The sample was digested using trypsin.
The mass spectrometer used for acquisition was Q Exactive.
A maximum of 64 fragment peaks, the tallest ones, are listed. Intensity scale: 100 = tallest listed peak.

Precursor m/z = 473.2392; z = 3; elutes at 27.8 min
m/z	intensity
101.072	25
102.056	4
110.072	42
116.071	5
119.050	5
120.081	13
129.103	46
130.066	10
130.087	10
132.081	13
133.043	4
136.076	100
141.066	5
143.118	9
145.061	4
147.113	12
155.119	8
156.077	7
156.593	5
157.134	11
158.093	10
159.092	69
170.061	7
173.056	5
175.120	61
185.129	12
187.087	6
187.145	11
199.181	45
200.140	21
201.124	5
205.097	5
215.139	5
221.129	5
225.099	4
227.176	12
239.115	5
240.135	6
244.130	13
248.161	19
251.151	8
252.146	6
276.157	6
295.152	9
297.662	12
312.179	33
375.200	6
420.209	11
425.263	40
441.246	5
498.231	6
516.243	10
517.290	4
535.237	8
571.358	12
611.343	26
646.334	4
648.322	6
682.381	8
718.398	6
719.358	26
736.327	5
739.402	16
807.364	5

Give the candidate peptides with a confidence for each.
KQDGSYGAWLHR
Est. probability: 99%

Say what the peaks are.
175.12 y1+ | 312.18 y2+ | 156.59 y2++ | 425.26 y3+ | 611.34 y4+ | 682.38 y5+ | 739.40 y6+ | 516.24 b5+ | 736.33 b7+ | 807.36 b8+ | 158.09 y1-NH3+ | 295.15 y2-NH3+ | 297.66 y4-NH3++ | 240.14 b2-NH3+ | 498.23 b5-H2O+ | 145.06 int(GS) | 173.06 int(DG) | 251.15 int(LH) | 101.07 Imm-Q | 110.07 Imm-H | 136.08 Imm-Y | 159.09 Imm-W

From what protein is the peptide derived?
C4a anaphylatoxin (LOC100059239, A0A9L0R7H5), residues 1061 to 1072.